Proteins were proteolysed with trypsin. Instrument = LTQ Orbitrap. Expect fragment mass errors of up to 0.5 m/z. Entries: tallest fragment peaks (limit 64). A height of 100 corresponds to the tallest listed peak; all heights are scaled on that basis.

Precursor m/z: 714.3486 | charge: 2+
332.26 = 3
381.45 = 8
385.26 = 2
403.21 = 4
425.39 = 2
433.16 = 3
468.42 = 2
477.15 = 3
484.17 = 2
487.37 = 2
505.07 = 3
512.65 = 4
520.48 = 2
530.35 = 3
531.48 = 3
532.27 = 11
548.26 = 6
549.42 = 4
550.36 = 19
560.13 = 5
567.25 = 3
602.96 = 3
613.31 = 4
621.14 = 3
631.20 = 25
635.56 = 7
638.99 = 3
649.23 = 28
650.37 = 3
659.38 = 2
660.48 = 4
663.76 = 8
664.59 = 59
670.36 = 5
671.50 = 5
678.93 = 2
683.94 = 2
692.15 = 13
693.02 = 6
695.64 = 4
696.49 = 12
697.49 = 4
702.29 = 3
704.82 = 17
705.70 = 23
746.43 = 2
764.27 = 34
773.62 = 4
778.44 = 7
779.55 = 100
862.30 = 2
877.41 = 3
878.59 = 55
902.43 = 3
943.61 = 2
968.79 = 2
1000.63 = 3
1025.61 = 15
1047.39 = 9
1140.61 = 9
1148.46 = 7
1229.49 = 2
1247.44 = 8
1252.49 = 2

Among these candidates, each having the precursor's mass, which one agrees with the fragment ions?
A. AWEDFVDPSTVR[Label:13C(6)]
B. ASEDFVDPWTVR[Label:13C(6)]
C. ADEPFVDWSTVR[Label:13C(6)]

Candidate B. Tally of matched b and y ions: 8 for A, 16 for B and 10 for C.

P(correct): 0.99
Interpreted peaks: 567.25: y4 | 664.59: y5 +P | 779.55: y6 +D | 878.59: y7 +V | 1025.61: y8 +F | 1140.61: y9 +D | 403.21: b4 | 649.23: b6 +FV | 764.27: b7 +D | 1047.39: b9 +PW | 1148.46: b10 +T | 1247.44: b11 +V | 385.26: b4-18 | 532.27: b5-18 | 631.20: b6-18 | 746.43: b7-18 | 1229.49: b11-18 | 550.36: b5 or y4-17 | 705.70: parent-18^2 | 650.37: b6 13C